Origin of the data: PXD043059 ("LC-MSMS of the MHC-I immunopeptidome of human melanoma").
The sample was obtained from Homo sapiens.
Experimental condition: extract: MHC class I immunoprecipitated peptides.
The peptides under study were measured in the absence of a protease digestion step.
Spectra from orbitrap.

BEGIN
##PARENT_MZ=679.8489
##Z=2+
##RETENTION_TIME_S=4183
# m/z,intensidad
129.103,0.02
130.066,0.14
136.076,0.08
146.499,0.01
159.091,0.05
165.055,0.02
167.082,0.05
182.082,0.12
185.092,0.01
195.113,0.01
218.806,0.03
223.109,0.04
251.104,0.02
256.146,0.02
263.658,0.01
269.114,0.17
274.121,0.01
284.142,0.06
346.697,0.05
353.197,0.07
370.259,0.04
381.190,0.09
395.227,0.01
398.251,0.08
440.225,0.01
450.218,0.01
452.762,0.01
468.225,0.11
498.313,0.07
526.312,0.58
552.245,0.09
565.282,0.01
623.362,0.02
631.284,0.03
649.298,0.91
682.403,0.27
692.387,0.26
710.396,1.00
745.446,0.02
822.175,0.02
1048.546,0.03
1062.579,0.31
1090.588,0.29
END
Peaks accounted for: {"y1 +Y": 182.082, "y2 +S": 269.114, "y4 +PW": 552.245, "y5 +P": 649.298, "b3 +RQI": 398.251, "b4 +Q": 526.312, "b5 +P": 623.362, "b6 +S": 710.396, "b8(2+) +PP": 452.762, "b9 +W": 1090.588, "y2-H2O": 251.104, "y5-H2O": 631.284, "b6-H2O": 692.387, "b6-H2O(2+)": 346.697, "b7-H2O(2+)": 395.227, "a3": 370.259, "a4": 498.313, "a6": 682.403, "PS-H2O internal": 167.082, "PS internal": 185.092, "PP internal": 195.113, "PW-CO internal": 256.146, "WS internal": 274.121, "PW internal": 284.142, "PPW internal": 381.190, "SPPW internal": 468.225, "PSPPW internal": 565.282, "imm Y": 136.076, "imm W": 159.091}
ID: RQIQPSPPWSY [secure, 99%]
Mods: none
Error: +3.9 ppm
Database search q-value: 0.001
Protein: Runt-related transcription factor 1 (RUNX1, Q01196)
Neutral mass: 1357.683 Da